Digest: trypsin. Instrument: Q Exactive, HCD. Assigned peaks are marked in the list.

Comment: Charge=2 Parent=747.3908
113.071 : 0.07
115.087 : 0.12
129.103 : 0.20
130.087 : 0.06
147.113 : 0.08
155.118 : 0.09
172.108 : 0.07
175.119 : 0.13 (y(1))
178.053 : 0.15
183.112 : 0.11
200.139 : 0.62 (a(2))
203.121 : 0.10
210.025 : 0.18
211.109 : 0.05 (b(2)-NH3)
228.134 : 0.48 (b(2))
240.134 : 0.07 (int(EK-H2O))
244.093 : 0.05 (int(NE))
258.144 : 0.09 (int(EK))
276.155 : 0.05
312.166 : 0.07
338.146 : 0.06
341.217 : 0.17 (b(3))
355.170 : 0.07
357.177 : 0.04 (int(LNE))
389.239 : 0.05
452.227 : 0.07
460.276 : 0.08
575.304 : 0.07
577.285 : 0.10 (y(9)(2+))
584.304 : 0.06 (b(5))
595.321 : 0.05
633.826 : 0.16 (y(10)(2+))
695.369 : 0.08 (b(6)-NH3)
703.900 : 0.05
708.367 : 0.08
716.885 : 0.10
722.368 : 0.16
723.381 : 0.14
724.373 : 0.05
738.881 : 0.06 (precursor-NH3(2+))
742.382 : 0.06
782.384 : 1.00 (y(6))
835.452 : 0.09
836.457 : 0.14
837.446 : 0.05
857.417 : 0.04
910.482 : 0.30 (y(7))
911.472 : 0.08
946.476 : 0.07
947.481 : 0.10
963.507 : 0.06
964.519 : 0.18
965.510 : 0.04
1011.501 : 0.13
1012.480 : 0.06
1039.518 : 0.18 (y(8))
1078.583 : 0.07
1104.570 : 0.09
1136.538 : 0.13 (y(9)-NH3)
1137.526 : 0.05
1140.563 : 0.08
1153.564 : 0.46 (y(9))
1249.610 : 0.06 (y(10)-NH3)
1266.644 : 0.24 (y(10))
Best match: NLLNEKPFSFER (confidence 99%)
Precursor mass error: -0.3 ppm | Cleavages seen: 6 of 11 | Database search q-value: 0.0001 | Residues the ladder does not order: N1-L2, P7-E11